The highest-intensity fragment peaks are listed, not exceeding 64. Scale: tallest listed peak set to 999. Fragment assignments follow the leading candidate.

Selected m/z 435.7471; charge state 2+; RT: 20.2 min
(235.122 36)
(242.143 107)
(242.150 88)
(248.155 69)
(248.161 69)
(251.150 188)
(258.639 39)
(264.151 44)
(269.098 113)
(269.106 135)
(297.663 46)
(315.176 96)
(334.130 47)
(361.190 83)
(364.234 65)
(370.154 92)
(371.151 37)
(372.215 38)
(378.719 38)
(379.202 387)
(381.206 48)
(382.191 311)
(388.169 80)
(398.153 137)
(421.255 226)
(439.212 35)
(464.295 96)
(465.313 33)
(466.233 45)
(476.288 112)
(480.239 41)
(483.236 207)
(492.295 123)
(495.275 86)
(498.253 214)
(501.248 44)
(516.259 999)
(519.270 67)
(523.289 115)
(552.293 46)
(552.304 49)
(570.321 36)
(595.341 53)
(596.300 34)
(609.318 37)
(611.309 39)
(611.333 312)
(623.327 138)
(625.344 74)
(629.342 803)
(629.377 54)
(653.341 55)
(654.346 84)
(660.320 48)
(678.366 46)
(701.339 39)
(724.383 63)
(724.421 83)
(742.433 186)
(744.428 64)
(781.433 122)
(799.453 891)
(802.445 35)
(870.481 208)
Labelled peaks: 248.161 is y2 +TK; 379.202 is y3 +M; 516.259 is y4 +H; 629.342 is y5 +L; 315.176 is y5++; 742.433 is y6 +L; 799.453 is y7 +G; 242.150 is b3 +AGL; 492.295 is b5 +LH; 623.327 is b6 +M; 724.383 is b7 +T; 361.190 is y3-H2O; 498.253 is y4-H2O; 611.333 is y5-H2O; 724.421 is y6-H2O; 781.433 is y7-H2O; 464.295 is a5; 595.341 is a6; 251.150 is internal LH; 269.106 is internal HM; 364.234 is internal LLH; 370.154 is internal HMT; 382.191 is internal LHM; 421.255 is internal GLLH; 483.236 is internal LHMT; 495.275 is internal LLHM
Likeliest peptide: AGLLHMTK
How sure: very high, 99%
Monoisotopic mass: 869.4793 Da | Backbone bonds with an ion: 7 of 7 | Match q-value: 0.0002 | Species: Caulobacter vibrioides | Precursor neutral mass: 869.480 Da | Order not shown by the fragments: none

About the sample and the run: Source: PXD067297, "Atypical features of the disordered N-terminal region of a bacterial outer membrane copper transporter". The biological source of the sample is Caulobacter vibrioides NA1000. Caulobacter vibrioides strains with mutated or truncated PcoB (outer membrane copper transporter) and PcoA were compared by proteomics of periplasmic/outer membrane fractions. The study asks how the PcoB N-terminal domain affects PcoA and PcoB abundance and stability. Sample conditions: strain: NA1000; medium: PYE. The protein sample was treated with trypsin for digestion. Instrument for these spectra: timsTOF Pro.